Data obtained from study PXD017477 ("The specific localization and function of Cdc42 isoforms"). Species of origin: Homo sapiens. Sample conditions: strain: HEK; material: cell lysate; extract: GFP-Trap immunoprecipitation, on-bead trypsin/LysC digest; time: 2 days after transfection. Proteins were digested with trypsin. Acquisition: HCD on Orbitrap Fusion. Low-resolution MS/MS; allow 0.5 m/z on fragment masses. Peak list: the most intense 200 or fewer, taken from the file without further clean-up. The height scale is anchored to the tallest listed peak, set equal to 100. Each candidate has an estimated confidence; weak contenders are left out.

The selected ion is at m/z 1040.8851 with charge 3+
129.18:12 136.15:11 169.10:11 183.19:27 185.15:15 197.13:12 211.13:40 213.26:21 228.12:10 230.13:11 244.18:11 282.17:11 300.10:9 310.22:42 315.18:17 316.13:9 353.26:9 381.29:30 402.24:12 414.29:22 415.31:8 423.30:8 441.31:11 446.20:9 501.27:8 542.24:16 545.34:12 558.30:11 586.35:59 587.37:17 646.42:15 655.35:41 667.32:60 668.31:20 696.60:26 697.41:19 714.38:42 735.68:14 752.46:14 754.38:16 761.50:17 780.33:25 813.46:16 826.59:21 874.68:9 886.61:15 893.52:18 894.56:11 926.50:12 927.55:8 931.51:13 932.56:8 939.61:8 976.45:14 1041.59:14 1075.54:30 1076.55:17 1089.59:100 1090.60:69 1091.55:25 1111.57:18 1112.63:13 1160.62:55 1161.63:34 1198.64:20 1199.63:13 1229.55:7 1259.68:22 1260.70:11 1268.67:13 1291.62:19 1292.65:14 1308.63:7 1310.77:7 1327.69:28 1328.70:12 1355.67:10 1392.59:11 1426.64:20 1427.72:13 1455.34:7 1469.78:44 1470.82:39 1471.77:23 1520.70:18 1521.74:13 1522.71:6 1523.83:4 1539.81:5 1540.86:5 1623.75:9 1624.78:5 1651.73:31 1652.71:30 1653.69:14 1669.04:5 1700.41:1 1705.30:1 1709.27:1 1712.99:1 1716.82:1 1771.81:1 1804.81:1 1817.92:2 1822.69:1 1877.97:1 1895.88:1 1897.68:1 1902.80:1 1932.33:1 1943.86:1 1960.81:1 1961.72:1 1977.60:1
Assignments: 310.22 y2+ +YK, 441.31 y3+ +M, 667.32 y5+ +PE, 780.33 y6+ +L, 893.52 y7+ +I, 1089.59 y9+ +PV, 545.34 y9++, 1160.62 y10+ +A, 1259.68 y11+ +V, 1469.78 y13+ +PL, 735.68 y13++, 976.45 b8+, 1075.54 b9+ +V, 1291.62 b11+ +TD, 646.42 b11++, 1392.59 b12+ +T, 1520.70 b13+ +Q, 1651.73 b14+ +M, 826.59 b14++, 931.51 b16++ +PL, 129.18 y1-H2O+, 423.30 y3-H2O+, 185.15 a2+, 136.15 immonium Y, 668.31 y5+ isotope, 894.56 y7+ isotope, 1076.55 b9+ isotope, 1090.60 y9+ isotope, 1161.63 y10+ isotope, 1260.70 y11+ isotope, 1292.65 b11+ isotope, 1470.82 y13+ isotope, 1521.74 b13+ isotope, 1652.71 b14+ isotope
Proposed sequence: VLTEFTREVTDTQMPLVAPVILPEMYK
How sure: 99%
Other contenders: none
Modified residues: none
Calculated monoisotopic mass: 3119.6287 Da
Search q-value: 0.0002
Organism: Homo sapiens
Residues the ladder does not order: V1-E8, T10-D11, P15-L16, P19-V20, P23-E24, Y26-K27